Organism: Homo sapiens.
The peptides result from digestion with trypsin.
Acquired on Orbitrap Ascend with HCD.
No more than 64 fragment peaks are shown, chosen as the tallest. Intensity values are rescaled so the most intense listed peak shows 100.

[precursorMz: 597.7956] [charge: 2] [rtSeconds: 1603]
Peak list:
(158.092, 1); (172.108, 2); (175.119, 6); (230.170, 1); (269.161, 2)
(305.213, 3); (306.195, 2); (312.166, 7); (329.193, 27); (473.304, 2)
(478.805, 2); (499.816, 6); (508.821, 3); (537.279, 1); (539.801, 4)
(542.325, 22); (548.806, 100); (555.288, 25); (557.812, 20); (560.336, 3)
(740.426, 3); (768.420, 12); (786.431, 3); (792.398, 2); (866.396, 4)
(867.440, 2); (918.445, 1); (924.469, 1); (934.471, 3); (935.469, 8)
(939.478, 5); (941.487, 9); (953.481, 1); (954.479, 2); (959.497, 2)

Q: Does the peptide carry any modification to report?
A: Yes, it carries a TMTpro tag on the N-terminus and phosphorylation on S3.

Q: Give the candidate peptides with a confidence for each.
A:
1. (+304.21)-PAS(+79.97)PEPGR (prob. 98%)

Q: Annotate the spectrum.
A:
y1 +R	175.12
y3 +PG	329.19
y5 +PE	555.29
b2 +(+304.21)-PA	473.30
b5 +S(+79.97)PE	866.40
y1-NH3	158.09
y3-NH3	312.17
y5-H2O	537.28
b3-H3PO4	542.33
b5-H3PO4	768.42
prec-H3PO4++	548.81
cleaved tag	305.21

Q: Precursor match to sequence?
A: That is an error of 0.0 ppm, since the calculated m/z is 597.7956.